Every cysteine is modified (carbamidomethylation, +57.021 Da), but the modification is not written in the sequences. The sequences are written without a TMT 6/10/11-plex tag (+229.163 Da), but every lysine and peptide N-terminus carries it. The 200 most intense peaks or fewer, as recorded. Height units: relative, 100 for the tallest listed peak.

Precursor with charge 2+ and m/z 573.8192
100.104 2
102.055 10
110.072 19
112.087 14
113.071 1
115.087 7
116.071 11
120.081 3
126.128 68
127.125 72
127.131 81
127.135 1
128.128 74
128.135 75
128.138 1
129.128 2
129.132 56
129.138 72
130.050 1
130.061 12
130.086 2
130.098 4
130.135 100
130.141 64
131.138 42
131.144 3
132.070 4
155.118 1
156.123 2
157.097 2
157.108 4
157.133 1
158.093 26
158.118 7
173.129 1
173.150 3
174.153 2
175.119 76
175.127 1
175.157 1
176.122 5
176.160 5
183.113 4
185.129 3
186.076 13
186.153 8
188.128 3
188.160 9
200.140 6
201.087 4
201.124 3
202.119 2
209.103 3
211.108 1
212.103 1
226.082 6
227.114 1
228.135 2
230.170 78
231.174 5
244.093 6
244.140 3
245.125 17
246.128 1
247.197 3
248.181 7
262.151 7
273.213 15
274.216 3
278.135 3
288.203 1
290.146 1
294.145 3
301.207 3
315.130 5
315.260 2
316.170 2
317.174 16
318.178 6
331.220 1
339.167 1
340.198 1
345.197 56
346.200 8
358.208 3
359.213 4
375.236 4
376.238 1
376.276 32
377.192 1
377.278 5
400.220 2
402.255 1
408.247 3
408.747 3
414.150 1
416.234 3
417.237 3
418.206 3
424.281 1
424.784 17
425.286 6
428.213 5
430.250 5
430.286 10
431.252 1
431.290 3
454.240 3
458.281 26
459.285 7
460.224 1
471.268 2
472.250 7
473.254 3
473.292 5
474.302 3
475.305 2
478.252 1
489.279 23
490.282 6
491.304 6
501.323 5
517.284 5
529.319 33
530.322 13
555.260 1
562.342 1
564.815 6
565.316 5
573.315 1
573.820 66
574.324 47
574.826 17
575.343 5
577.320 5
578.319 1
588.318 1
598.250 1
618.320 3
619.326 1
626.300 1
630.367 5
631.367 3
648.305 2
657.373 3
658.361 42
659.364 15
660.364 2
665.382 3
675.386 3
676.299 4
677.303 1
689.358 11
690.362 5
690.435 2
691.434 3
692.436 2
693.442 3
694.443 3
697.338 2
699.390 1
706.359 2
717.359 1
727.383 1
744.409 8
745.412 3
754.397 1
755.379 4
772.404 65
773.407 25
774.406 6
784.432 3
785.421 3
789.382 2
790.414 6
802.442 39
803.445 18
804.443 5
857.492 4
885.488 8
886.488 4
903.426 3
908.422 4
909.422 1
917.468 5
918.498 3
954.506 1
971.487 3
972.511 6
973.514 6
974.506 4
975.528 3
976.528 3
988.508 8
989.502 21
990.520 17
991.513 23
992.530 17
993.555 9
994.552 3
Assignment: N[Deamidated]LAENISR, very strong
Modifications: deamidation on N1 | Molecular formula: C45[13C]4H84N13[15N]O17 | Precursor error: -0.4 ppm | Cleavages seen: 7 of 7 | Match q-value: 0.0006 | Residues whose order the peaks leave open: none
Fragment ions:
- imm E, 102.055
- imm R-NH3, 112.087
- reporter ion, 126.128
- reporter ion, 127.125
- reporter ion, 127.131
- reporter ion, 127.135
- reporter ion, 128.128
- reporter ion, 128.135
- reporter ion, 128.138
- reporter ion, 129.128
- reporter ion, 129.132
- reporter ion, 129.138
- reporter ion, 130.135
- reporter ion, 130.141
- reporter ion, 131.138
- reporter ion, 131.144
- y1-H2O, 157.108
- LA-CO internal, 157.133
- y1-NH3, 158.093
- IS-CO internal, 173.129
- y1, 175.119
- y1 isotope, 176.122
- IS-H2O internal, 183.113
- LA internal, 185.129
- NI-CO internal, 200.140
- AE internal, 201.087
- IS internal, 201.124
- EN-H2O internal, 226.082
- NI internal, 228.135
- intact tag, 230.170
- intact tag isotope, 231.174
- EN internal, 244.093
- y2-H2O, 244.140
- y2-NH3, 245.125
- y2-NH3 isotope, 246.128
- y2, 262.151
- AEN internal, 315.130
- b1, 345.197
- b1 isotope, 346.200
- y3-NH3, 358.208
- y3, 375.236
- y3 isotope, 376.238
- LAEN internal, 428.213
- a2, 430.286
- a2 isotope, 431.290
- b2, 458.281
- b2 isotope, 459.285
- y4-H2O, 471.268
- y4-NH3, 472.250
- y4-NH3 isotope, 473.254
- y4, 489.279
- y4 isotope, 490.282
- a3, 501.323
- b3, 529.319
- b3 isotope, 530.322
- p-H2O++, 564.815
- p-H2O++ isotope, 565.316
- p++, 573.820
- p++ isotope, 574.324
- p++ 2nd isotope, 574.826
- y5, 618.320
- y5 isotope, 619.326
- a4, 630.367
- a4 isotope, 631.367
- b4, 658.361
- b4 isotope, 659.364
- b4 2nd isotope, 660.364
- y6, 689.358
- y6 isotope, 690.362
- a5, 744.409
- a5 isotope, 745.412
- b5-H2O, 754.397
- b5-NH3, 755.379
- b5, 772.404
- b5 isotope, 773.407
- b5 2nd isotope, 774.406
- y7-H2O, 784.432
- y7-NH3, 785.421
- y7, 802.442
- y7 isotope, 803.445
- y7 2nd isotope, 804.443
- a6, 857.492
- b6, 885.488
- b6 isotope, 886.488
- b7-H2O, 954.506
- b7, 972.511
- b7 isotope, 973.514

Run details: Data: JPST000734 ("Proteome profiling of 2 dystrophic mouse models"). Species: Mus musculus. Sample details: strain: C57BL/6 background; material: tibialis anterior muscle; health: mixed: healthy and Duchenne muscular dystrophy models; time: 80 weeks of age; multiplexed genotypes: wild type, mdx, mdx52 (3 mice each); fraction: IEF fraction 31. The protease here was trypsin. Instrument: Q Exactive; fragmentation: HCD.